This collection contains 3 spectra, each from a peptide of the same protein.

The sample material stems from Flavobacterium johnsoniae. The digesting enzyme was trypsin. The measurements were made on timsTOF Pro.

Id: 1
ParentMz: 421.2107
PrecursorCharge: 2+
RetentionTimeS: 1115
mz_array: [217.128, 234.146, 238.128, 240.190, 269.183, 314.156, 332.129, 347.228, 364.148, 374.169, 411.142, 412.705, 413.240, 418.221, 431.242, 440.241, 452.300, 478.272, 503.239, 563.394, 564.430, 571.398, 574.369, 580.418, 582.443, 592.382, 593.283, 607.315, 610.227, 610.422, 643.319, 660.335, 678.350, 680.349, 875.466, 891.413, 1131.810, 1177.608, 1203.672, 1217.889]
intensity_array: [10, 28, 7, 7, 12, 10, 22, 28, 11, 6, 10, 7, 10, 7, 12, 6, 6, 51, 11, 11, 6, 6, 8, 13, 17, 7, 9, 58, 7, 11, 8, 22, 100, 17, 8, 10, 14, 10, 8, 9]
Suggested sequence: YAEMLSK - 99%
Ion assignments:
- y2, 234.146
- y3, 347.228
- y4, 478.272
- y5, 607.315
- y6, 678.350
- b3, 364.148
- y6-H2O, 660.335
- internal AEM, 332.129

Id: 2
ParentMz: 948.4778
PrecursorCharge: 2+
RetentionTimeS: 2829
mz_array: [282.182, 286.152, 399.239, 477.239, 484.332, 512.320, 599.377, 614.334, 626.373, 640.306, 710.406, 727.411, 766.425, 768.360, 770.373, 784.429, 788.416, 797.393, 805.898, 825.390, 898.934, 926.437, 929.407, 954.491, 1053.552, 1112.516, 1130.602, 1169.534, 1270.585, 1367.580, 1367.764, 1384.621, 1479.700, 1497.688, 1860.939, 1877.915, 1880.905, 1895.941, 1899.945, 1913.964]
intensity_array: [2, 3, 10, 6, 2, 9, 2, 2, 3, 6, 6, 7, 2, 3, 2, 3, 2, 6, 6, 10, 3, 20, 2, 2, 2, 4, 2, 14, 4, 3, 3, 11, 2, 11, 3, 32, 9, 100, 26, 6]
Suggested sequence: VWLINTGWTGGAYGTGSR - 99%
Ion assignments:
- y5, 477.239
- y6, 640.306
- y8, 768.360
- y9, 825.390
- y10, 926.437
- y11, 1112.516
- y12, 1169.534
- y13, 1270.585
- y14, 1384.621
- y15, 1497.688
- y16^2+, 805.898
- y17^2+, 898.934
- b2, 286.152
- b3, 399.239
- b4, 512.320
- b5, 626.373
- b6, 727.411
- b7, 784.429
- y14-NH3, 1367.580
- y15-H2O, 1479.700
- y16-NH3^2+, 797.393
- b7-H2O, 766.425
- b9-H2O, 1053.552
- parent, 1895.941

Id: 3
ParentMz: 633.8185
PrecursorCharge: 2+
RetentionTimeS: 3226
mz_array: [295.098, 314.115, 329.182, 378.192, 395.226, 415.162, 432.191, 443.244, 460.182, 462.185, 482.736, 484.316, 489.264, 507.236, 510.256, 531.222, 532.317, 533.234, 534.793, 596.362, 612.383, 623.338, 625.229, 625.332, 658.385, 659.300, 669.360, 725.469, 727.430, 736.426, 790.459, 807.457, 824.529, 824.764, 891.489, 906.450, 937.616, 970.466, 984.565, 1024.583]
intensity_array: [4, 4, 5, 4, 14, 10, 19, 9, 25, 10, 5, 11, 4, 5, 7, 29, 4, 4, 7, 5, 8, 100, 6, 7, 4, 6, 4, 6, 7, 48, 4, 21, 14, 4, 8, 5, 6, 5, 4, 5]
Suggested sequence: [-17.0265]-QSNFAILDFTK - 99%
Ion assignments:
- y3, 395.226
- y4, 510.256
- y5, 623.338
- y6, 736.426
- y7, 807.457
- y9^2+, 534.793
- b4, 460.182
- b5, 531.222
- b3-H2O, 295.098
- a4, 432.191
Probably mixed in: TDLIVIQPLVR (2+), giving y5 612.383, y6 725.469, y7 824.529, y8 937.616

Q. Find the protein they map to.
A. Phosphoenolpyruvate carboxykinase (ATP) (pckA, A5FK68).

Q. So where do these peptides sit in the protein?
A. QSNFAILDFTK (175-185), YAEMLSK (411-417), VWLINTGWTGGAYGTGSR (426-443).

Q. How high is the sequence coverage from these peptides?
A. Of 534 residues, they cover 36 (7%).